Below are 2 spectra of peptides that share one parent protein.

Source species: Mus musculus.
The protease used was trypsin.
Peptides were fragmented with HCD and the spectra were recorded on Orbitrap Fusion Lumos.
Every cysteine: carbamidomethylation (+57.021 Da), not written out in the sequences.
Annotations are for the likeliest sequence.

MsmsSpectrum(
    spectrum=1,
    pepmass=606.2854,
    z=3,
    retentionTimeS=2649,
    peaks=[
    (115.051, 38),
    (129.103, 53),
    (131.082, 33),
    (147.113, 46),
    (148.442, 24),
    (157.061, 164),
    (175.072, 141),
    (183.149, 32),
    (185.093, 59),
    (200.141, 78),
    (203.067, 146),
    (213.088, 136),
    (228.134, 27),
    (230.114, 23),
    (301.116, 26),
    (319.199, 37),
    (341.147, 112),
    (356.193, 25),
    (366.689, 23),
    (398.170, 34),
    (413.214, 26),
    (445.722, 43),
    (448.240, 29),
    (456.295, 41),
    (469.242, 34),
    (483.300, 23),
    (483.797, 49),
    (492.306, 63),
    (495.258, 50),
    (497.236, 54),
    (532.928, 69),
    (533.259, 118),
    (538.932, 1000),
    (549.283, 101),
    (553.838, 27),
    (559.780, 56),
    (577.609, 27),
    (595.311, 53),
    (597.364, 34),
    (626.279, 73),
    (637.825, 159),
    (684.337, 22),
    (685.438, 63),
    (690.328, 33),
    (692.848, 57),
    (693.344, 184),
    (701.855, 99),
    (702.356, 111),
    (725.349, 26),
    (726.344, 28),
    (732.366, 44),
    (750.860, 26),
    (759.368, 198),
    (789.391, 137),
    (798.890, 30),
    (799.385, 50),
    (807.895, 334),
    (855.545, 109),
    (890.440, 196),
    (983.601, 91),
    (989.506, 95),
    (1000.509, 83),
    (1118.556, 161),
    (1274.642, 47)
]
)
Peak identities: 129.10 y1-18, 147.11 y1, 175.07 a2, 185.09 int(DP-28), 200.14 y2-18, 203.07 b2, 213.09 int(DP), 301.12 int(DQG), 319.20 y3, 341.15 int(PDQ), 366.69 y6^2+, 398.17 int(PDQG), 445.72 y8^2+, 448.24 y4, 495.26 y9^2+, 497.24 int(PDQGV), 538.93 y15^3+, 559.78 y10^2+, 595.31 y5, 626.28 int(PDQGVE), 637.83 y12^2+, 692.85 y13-18^2+, 693.34 y13-17^2+, 701.86 y13^2+, 702.36 y13^2+ isotope, 732.37 y6, 750.86 y14-17^2+, 759.37 y14^2+, 789.39 y7, 798.89 y15-18^2+, 799.39 y15-17^2+, 807.90 y15^2+, 890.44 y8, 989.51 y9, 1118.56 y10, 1274.64 y12
Best hit: SDPDQGVEVTGHFETAK
Confidence: confident

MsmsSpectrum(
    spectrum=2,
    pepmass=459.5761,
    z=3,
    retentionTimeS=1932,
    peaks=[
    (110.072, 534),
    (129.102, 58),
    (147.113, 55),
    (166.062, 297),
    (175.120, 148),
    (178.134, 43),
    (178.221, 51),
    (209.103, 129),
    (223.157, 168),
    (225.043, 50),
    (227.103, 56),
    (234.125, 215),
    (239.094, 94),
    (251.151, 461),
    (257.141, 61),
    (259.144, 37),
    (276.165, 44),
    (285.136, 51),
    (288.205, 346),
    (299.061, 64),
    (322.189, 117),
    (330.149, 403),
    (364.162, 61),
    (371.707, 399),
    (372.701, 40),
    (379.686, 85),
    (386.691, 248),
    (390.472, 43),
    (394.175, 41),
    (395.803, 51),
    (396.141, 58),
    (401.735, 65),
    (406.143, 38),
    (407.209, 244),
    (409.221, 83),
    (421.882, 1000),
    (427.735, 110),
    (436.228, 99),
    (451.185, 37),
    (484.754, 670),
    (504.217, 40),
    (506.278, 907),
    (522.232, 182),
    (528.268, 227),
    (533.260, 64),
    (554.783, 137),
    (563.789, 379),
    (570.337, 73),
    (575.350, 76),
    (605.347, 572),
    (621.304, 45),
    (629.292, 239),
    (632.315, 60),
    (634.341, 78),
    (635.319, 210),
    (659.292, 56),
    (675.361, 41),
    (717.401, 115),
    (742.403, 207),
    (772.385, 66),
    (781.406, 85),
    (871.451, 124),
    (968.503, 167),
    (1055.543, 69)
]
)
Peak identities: 110.07 Imm-H, 175.12 y1, 209.10 int(HA), 223.16 a2, 227.10 int(PE), 251.15 b2, 259.14 y2-17, 276.17 y2, 322.19 b3, 364.16 int(PEH), 371.71 y6^2+, 386.69 b7^2+, 407.21 y3, 409.22 b4, 421.88 y11^3+, 436.23 b8^2+, 484.75 y8^2+, 506.28 b5, 528.27 y9^2+, 554.78 y10-18^2+, 563.79 y10^2+, 605.35 y5, 632.32 y11^2+, 635.32 b6, 742.40 y6, 772.39 b7, 871.45 b8, 968.50 y8, 1055.54 y9
Best hit: IHASPEHVVMTR
Confidence: confident

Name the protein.
Inter-alpha-trypsin inhibitor heavy chain H4 (ITIH4, Q3T052, Bos taurus).

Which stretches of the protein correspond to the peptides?
SDPDQGVEVTGHFETAK (747-763), IHASPEHVVMTR (780-791).

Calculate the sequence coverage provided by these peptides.
Out of 916 residues, 29; that is 3%.